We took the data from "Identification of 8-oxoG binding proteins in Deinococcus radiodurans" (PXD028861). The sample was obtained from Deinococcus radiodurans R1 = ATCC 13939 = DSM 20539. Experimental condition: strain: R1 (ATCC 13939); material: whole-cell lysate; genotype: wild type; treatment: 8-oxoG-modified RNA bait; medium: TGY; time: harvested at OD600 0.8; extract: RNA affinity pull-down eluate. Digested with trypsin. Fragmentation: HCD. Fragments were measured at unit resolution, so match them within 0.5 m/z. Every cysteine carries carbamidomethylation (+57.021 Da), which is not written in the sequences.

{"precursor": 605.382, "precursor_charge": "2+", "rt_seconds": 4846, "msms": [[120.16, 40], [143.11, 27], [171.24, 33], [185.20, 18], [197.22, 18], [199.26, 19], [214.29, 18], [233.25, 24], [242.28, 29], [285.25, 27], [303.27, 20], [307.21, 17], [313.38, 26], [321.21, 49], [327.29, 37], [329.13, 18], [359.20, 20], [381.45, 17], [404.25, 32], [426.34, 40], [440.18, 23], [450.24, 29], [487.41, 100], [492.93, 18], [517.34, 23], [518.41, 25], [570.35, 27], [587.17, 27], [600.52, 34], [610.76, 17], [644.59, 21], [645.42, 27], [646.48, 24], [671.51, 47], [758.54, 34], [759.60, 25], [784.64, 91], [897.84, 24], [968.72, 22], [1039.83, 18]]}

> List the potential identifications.
VAAALLALPGVSK
Conf.: 99%

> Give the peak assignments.
y5 487.41, y6 600.52, y7 671.51, y8 784.64, y9 897.84, y10 968.72, y11 1039.83, b2 171.24, b3 242.28, b4 313.38, b5 426.34, a2 143.11, a3 214.29, a4 285.25

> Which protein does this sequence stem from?
Heavy-metal-associated domain-containing protein (DR_1479, Q9RUB2), residues 26 to 38.

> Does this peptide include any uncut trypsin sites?
Zero missed sites.

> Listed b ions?
b2, b3, b4 and b5.